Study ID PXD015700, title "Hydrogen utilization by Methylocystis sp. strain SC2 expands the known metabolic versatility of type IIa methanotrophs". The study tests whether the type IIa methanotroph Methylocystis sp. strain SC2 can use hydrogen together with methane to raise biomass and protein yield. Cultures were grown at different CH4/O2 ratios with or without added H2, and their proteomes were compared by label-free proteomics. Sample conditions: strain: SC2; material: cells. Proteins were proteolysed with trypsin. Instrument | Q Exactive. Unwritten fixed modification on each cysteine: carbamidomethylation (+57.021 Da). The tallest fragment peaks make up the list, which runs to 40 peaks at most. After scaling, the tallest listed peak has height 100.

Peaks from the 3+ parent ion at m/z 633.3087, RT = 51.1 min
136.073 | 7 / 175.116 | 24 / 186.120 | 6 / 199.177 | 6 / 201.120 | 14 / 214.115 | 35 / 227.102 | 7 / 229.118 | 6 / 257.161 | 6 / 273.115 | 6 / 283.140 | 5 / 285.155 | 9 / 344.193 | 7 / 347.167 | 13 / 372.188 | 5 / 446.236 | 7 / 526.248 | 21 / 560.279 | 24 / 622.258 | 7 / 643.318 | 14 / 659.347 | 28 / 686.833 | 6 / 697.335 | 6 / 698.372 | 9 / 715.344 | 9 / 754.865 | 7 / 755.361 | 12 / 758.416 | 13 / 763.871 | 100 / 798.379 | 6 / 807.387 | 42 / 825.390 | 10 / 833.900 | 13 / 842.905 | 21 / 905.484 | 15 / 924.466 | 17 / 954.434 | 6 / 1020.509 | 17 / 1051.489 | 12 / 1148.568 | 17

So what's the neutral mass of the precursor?
1896.904 Da = 3 × (m/z − 1.00728).

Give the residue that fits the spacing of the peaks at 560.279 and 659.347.
Delta = 99.068; match: valine (V) (residue mass 99.068).

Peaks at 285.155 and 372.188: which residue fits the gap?
A residue mass of 87.032, that of serine (S), matches the observed gap of 87.033.

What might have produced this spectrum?
GGVASPGSHQDFVVNVGDR, 0.99

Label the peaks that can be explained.
257.16	a4
285.16	b4
344.19	a5
347.17	y3
372.19	b5
446.24	y4
560.28	y5
622.26	int PGSHQD
643.32	y11++
659.35	y6
686.83	y12++
715.34	y13++
754.87	y14-H2O++
755.36	y14-NH3++
758.42	y7
763.87	y14++
798.38	y15-H2O++
807.39	y15++
833.90	y16-H2O++
842.91	y16++
905.48	y8
1020.51	y9
1148.57	y10

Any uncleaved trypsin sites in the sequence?
None present.

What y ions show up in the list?
y3, y4, y5, y6, y7, y8, y9, y10, y11, y12, y13, y14, y15 and y16.

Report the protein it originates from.
Peptidoglycan-associated lipoprotein (pal, A0ABX6EKX6, Methylocystis rosea), residues 49 to 67.

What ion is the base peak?
The peak at m/z 763.871 belongs to y14++, i.e. the last 14 residues (PGSHQDFVVNVGDR), charge 2+.